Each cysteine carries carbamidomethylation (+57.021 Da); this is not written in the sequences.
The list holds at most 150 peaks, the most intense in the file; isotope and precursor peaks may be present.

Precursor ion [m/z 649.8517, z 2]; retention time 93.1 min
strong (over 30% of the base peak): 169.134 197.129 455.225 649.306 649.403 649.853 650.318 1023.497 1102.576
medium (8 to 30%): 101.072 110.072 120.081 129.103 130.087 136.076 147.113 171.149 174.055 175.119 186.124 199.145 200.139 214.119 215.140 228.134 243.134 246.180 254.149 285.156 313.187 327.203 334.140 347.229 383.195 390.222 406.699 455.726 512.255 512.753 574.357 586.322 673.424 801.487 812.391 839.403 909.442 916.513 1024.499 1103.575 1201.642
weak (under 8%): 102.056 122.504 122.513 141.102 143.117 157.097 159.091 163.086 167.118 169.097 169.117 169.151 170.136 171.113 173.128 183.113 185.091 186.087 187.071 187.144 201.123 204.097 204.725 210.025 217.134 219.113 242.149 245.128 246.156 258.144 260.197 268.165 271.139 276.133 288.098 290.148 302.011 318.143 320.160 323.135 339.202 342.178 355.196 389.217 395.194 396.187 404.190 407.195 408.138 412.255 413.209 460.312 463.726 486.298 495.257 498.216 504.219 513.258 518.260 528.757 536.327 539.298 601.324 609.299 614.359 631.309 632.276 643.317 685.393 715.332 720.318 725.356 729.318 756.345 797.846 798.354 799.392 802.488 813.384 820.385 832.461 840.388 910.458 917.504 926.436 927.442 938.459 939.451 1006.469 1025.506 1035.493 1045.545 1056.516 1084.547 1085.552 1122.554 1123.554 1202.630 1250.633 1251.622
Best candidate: PVGEDQVNLTVK
How sure: 99%
Mass error: +0.8 ppm
Matched intensity: 34%
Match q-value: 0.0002
Organism: Homo sapiens
Neutral mass: 1297.689 Da
Residues whose order the peaks leave open: none
Peak assignments:
147.113	y1
246.180	y2
347.229	y3
460.312	y4
574.357	y5
673.424	y6
801.487	y7
916.513	y8
1045.545	y9
1102.576	y10
1201.642	y11
601.324	y11^2+
197.129	b2
254.149	b3
383.195	b4
498.216	b5
725.356	b7
839.403	b8
129.103	y1-18
130.087	y1-17
1084.547	y10-18
1035.493	b10-18
169.134	a2
355.196	a4
649.853	parent^2+
327.203	int(VNL)
342.178	int(QVN)
101.072	Imm-Q
102.056	Imm-E
170.136	a2 isotope
802.488	y7 isotope
1085.552	y10-18 isotope
1103.575	y10 isotope

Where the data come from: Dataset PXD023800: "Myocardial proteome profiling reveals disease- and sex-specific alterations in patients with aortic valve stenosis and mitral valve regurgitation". Sample species: Homo sapiens. The sample: run type: pooled QC; method: Q Exactive HF-X, label-free data-dependent acquisition, unfractionated. Digestion of the proteins employed trypsin. Acquired with HCD fragmentation.